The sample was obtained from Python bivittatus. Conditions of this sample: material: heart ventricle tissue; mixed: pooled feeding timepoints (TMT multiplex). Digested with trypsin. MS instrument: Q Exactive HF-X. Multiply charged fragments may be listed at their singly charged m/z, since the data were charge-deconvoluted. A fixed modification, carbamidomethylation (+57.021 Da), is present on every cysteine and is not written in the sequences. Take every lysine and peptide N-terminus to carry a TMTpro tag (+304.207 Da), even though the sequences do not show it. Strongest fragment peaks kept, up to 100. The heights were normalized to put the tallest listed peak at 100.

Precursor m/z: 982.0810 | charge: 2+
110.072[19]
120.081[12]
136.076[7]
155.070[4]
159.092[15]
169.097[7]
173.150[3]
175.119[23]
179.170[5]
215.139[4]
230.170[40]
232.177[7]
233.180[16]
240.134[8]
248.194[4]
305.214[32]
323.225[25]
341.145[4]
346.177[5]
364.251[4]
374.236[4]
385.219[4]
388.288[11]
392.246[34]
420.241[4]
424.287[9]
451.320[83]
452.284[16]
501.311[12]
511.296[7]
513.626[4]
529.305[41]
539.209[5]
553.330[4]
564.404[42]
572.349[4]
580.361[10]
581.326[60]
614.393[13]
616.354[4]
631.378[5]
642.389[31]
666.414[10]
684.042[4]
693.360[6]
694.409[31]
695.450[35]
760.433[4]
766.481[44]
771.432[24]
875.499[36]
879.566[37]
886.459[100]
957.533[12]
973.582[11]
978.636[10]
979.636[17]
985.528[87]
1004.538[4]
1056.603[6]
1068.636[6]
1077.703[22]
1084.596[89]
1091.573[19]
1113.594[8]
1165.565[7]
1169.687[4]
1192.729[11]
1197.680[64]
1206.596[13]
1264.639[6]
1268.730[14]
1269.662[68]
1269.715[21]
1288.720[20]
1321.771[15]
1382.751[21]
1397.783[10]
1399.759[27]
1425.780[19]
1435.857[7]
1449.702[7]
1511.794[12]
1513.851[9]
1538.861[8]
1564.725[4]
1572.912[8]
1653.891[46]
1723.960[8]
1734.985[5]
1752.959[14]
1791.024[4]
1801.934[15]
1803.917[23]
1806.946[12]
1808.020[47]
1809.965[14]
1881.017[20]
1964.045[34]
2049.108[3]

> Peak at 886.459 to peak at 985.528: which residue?
Difference 99.069, in line with valine (V) (residue mass 99.068).

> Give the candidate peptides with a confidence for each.
SHLEDVVLAMLK (0.99)

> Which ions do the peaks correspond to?
ion	m/z
y1	451.320
y2	564.404
y3	695.450
y4	766.481
y5	879.566
y6	978.636
y7	1077.703
y8	1192.729
y9	1321.771
b1	392.246
b2	529.305
b3	642.389
b4	771.432
b5	886.459
b6	985.528
b7	1084.596
b8	1197.680
b10	1399.759
b2-H2O	511.296
a1	364.251
a2	501.311
a3	614.393
a6	957.533
a7	1056.603
a8	1169.687
H immonium	110.072
cleaved tag	305.214

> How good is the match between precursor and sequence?
The m/z calculates to 982.0807, so the error is +0.3 ppm.

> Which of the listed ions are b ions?
b1, b2, b3, b4, b5, b6, b7, b8 and b10.